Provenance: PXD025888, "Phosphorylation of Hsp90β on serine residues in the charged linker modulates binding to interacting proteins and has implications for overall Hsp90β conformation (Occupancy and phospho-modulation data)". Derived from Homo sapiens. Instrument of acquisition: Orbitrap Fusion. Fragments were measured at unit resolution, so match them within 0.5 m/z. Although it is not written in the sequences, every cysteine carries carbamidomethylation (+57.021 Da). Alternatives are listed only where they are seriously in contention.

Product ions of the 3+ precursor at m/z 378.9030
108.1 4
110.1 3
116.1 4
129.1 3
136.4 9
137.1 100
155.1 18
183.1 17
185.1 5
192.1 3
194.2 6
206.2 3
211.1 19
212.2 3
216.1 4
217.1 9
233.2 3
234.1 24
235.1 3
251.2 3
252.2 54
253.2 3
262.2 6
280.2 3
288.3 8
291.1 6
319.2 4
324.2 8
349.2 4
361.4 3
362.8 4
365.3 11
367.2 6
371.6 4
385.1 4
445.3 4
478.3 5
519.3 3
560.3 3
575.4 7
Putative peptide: DK(+8)DGK(+8)PLLPK(+8)
P(correct): 99%
Next best: none
Precursor mass error: +0.1 ppm; Share of listed intensity explained: 65%; From protein: Calpastatin (CAST, P20810); Position in protein: 488-497; Measured neutral mass: 1133.687 Da; Order not shown by the fragments: D1-D3, G4-K5, L8-P9
Assignments:
108.1 4 ?
110.1 3 ?
116.1 4 ?
129.1 3 ?
136.4 9 ?
137.1 100 y1-H2O
155.1 18 y1
183.1 17 y3++
185.1 5 ?
192.1 3 ?
194.2 6 ?
206.2 3 ?
211.1 19 ?
212.2 3 ?
216.1 4 ?
217.1 9 ?
233.2 3 ?
234.1 24 b2-H2O or y2-H2O
235.1 3 ?
251.2 3 ?
252.2 54 y2 or b2
253.2 3 ?
262.2 6 ?
280.2 3 ?
288.3 8 y5++
291.1 6 ?
319.2 4 ?
324.2 8 ?
349.2 4 b3-H2O
361.4 3 ?
362.8 4 ?
365.3 11 y3
367.2 6 b3
371.6 4 ?
385.1 4 ?
445.3 4 ?
478.3 5 y4
519.3 3 ?
560.3 3 b5
575.4 7 y5